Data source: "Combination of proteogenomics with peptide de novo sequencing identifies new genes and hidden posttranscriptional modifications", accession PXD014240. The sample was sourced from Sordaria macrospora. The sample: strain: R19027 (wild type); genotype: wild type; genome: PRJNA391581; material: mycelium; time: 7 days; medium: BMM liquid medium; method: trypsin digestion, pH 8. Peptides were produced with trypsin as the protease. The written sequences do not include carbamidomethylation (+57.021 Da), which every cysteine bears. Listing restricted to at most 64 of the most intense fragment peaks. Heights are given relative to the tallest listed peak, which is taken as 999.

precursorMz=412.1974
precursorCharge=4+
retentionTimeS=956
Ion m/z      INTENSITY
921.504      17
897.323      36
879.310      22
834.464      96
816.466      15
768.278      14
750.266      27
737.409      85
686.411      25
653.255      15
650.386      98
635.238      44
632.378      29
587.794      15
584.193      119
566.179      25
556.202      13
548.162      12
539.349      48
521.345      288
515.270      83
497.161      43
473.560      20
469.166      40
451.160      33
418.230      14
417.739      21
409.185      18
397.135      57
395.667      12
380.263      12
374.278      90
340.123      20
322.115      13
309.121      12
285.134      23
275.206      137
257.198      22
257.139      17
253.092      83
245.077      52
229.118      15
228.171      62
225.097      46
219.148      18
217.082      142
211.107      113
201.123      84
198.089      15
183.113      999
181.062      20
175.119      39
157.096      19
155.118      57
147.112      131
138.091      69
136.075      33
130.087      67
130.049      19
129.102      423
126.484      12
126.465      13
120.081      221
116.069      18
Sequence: EVDEDHSPSEFVKK (near certain)
Modified residues: none; Backbone bonds with an ion: 9 of 13; Protein's organism: Sordaria macrospora; Stretches of unproven order: E1-V2, D3-H6
Annotated peaks: y1-H2O 129.102; y4 521.345; F immonium 120.081; y2 275.206; y1 147.112; b2-H2O 211.107; y5 650.386; y7 834.464; y3 374.278; y6 737.409; a2 201.123; y1-NH3 130.087; internal-DEDH 497.161; internal-EDHS 469.166; y5-H2O 632.378; y2-H2O 257.198; y7++ 417.739; internal-DHS 340.123; internal-HSPS 409.185; y8 921.504; y7-H2O 816.466; b2 229.118; internal-DHS-H2O 322.115